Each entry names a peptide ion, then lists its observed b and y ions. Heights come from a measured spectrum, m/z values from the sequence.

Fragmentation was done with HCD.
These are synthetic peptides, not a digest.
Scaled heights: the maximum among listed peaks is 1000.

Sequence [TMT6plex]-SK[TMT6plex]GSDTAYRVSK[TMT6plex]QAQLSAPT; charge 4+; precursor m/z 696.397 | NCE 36
* MZ=217.118 i=1000 annotation=y2
* MZ=288.155 i=70 annotation=y3
* MZ=317.202 i=20 annotation=b1
* MZ=337.734 i=20 annotation=b2++
* MZ=409.760 i=10 annotation=b4++
* MZ=467.274 i=230 annotation=b5++
* MZ=475.601 i=20 annotation=b9+++
* MZ=517.798 i=20 annotation=b6++
* MZ=553.316 i=70 annotation=b7++
* MZ=617.349 i=60 annotation=y15+++
* MZ=634.848 i=50 annotation=b8++
* MZ=656.721 i=20 annotation=b12+++
* MZ=699.407 i=30 annotation=b13+++
* MZ=712.899 i=20 annotation=b9++
* MZ=723.086 i=70 annotation=b14+++
* MZ=765.772 i=280 annotation=b15+++
* MZ=803.467 i=220 annotation=b16+++
* MZ=822.795 i=80 annotation=y19+++
* MZ=832.478 i=440 annotation=b17+++
* MZ=856.157 i=200 annotation=b18+++
* MZ=925.520 i=30 annotation=y15++
* MZ=933.541 i=70 annotation=b5
* MZ=1148.155 i=20 annotation=b15++

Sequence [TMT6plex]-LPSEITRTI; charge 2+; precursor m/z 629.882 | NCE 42
* MZ=132.102 i=40 annotation=y1
* MZ=233.150 i=130 annotation=y2
* MZ=343.254 i=1000 annotation=b1
* MZ=389.251 i=60 annotation=y3
* MZ=440.307 i=20 annotation=b2
* MZ=490.298 i=110 annotation=y4
* MZ=513.811 i=90 annotation=b7++
* MZ=527.339 i=80 annotation=b3
* MZ=564.335 i=30 annotation=b8++
* MZ=603.382 i=160 annotation=y5
* MZ=656.382 i=530 annotation=b4
* MZ=732.425 i=50 annotation=y6
* MZ=769.466 i=150 annotation=b5
* MZ=819.457 i=90 annotation=y7
* MZ=870.513 i=60 annotation=b6
* MZ=916.510 i=740 annotation=y8

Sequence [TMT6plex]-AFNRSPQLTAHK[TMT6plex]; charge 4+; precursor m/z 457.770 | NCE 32
* MZ=257.171 i=940 annotation=y2++
* MZ=292.690 i=180 annotation=y3++
* MZ=301.207 i=80 annotation=b1
* MZ=341.876 i=30 annotation=y7+++
* MZ=343.213 i=70 annotation=y4++
* MZ=359.714 i=110 annotation=b4++
* MZ=376.276 i=1000 annotation=y1
* MZ=399.755 i=40 annotation=y5++
* MZ=403.230 i=130 annotation=b5++
* MZ=422.921 i=20 annotation=y9+++
* MZ=448.276 i=60 annotation=b2
* MZ=451.756 i=30 annotation=b6++
* MZ=463.785 i=20 annotation=y6++
* MZ=484.935 i=70 annotation=b11+++
* MZ=512.311 i=130 annotation=y7++
* MZ=513.335 i=550 annotation=y2
* MZ=515.785 i=780 annotation=b7++
* MZ=555.827 i=70 annotation=y8++
* MZ=562.319 i=30 annotation=b3
* MZ=572.327 i=410 annotation=b8++
* MZ=584.372 i=300 annotation=y3
* MZ=622.851 i=670 annotation=b9++
* MZ=633.878 i=10 annotation=y9++
* MZ=658.370 i=730 annotation=b10++
* MZ=685.419 i=120 annotation=y4
* MZ=726.899 i=20 annotation=b11++
* MZ=764.433 i=10 annotation=y11++
* MZ=798.503 i=20 annotation=y5

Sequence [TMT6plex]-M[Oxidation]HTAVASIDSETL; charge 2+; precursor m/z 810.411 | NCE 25
* MZ=132.102 i=20 annotation=y1
* MZ=233.150 i=270 annotation=y2
* MZ=362.192 i=40 annotation=y3
* MZ=377.206 i=30 annotation=b1
* MZ=428.731 i=220 annotation=b6++
* MZ=449.224 i=40 annotation=y4
* MZ=472.247 i=370 annotation=b7++
* MZ=514.265 i=40 annotation=b2
* MZ=528.789 i=80 annotation=b8++
* MZ=564.251 i=60 annotation=y5
* MZ=586.303 i=950 annotation=b9++
* MZ=615.312 i=60 annotation=b3
* MZ=629.819 i=480 annotation=b10++
* MZ=677.335 i=50 annotation=y6
* MZ=686.349 i=170 annotation=b4
* MZ=694.340 i=1000 annotation=b11++
* MZ=744.864 i=860 annotation=b12++
* MZ=764.367 i=50 annotation=y7
* MZ=785.418 i=390 annotation=b5
* MZ=835.404 i=50 annotation=y8
* MZ=856.455 i=330 annotation=b6
* MZ=934.473 i=30 annotation=y9
* MZ=943.487 i=150 annotation=b7
* MZ=1056.571 i=150 annotation=b8
* MZ=1171.598 i=160 annotation=b9
* MZ=1258.630 i=50 annotation=b10
* MZ=1387.672 i=90 annotation=b11

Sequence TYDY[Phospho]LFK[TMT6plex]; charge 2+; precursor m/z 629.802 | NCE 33
* MZ=265.118 i=130 annotation=b2
* MZ=376.276 i=740 annotation=y1
* MZ=380.145 i=240 annotation=b3
* MZ=497.746 i=50 annotation=y5++
* MZ=523.344 i=1000 annotation=y2
* MZ=579.278 i=40 annotation=y6++
* MZ=623.175 i=190 annotation=b4
* MZ=636.428 i=440 annotation=y3
* MZ=736.259 i=30 annotation=b5
* MZ=879.458 i=200 annotation=y4
* MZ=994.485 i=410 annotation=y5

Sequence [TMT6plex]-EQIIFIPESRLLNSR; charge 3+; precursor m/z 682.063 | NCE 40
* MZ=175.119 i=290 annotation=y1
* MZ=262.151 i=60 annotation=y2
* MZ=359.213 i=270 annotation=b1
* MZ=376.194 i=70 annotation=y3
* MZ=379.735 i=20 annotation=y6++
* MZ=423.251 i=700 annotation=y7++
* MZ=487.271 i=720 annotation=b2
* MZ=489.278 i=120 annotation=y4
* MZ=536.299 i=170 annotation=y9++
* MZ=592.841 i=50 annotation=y10++
* MZ=600.355 i=1000 annotation=b3
* MZ=602.362 i=230 annotation=y5
* MZ=666.375 i=80 annotation=y11++
* MZ=713.440 i=900 annotation=b4
* MZ=721.914 i=40 annotation=b10++
* MZ=722.917 i=100 annotation=y12++
* MZ=779.459 i=70 annotation=y13++
* MZ=834.998 i=50 annotation=b12++
* MZ=843.489 i=140 annotation=y14++
* MZ=845.495 i=50 annotation=y7
* MZ=860.508 i=560 annotation=b5
* MZ=892.019 i=30 annotation=b13++
* MZ=935.535 i=60 annotation=b14++
* MZ=973.592 i=130 annotation=b6
* MZ=1071.591 i=160 annotation=y9
* MZ=1184.675 i=30 annotation=y10
* MZ=1199.687 i=20 annotation=b8
* MZ=1331.743 i=40 annotation=y11
* MZ=1444.827 i=20 annotation=y12

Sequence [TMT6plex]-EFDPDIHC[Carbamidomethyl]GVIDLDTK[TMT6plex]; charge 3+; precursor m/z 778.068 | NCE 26
* MZ=376.276 i=125 annotation=y1
* MZ=477.323 i=375 annotation=y2
* MZ=542.269 i=375 annotation=b7++
* MZ=592.350 i=375 annotation=y3
* MZ=621.308 i=1000 annotation=b3
* MZ=622.284 i=500 annotation=b8++
* MZ=650.795 i=375 annotation=b9++
* MZ=693.866 i=375 annotation=y10++
* MZ=700.329 i=875 annotation=b10++
* MZ=705.434 i=375 annotation=y4
* MZ=750.408 i=1000 annotation=y11++
* MZ=756.871 i=500 annotation=b11++
* MZ=814.385 i=500 annotation=b12++
* MZ=820.461 i=750 annotation=y5
* MZ=833.388 i=1000 annotation=b5
* MZ=856.448 i=875 annotation=y13++
* MZ=870.927 i=125 annotation=b13++
* MZ=928.440 i=250 annotation=b14++
* MZ=933.545 i=625 annotation=y6
* MZ=946.472 i=500 annotation=b6
* MZ=1089.635 i=375 annotation=y8
* MZ=1249.666 i=375 annotation=y9

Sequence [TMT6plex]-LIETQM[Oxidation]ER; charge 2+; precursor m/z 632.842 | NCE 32
* MZ=175.119 i=1000 annotation=y1
* MZ=304.162 i=100 annotation=y2
* MZ=343.254 i=630 annotation=b1
* MZ=456.338 i=340 annotation=b2
* MZ=585.381 i=550 annotation=b3
* MZ=680.303 i=180 annotation=y5
* MZ=686.429 i=210 annotation=b4
* MZ=809.346 i=170 annotation=y6
* MZ=814.487 i=420 annotation=b5
* MZ=922.430 i=300 annotation=y7
* MZ=961.523 i=110 annotation=b6
* MZ=1090.565 i=210 annotation=b7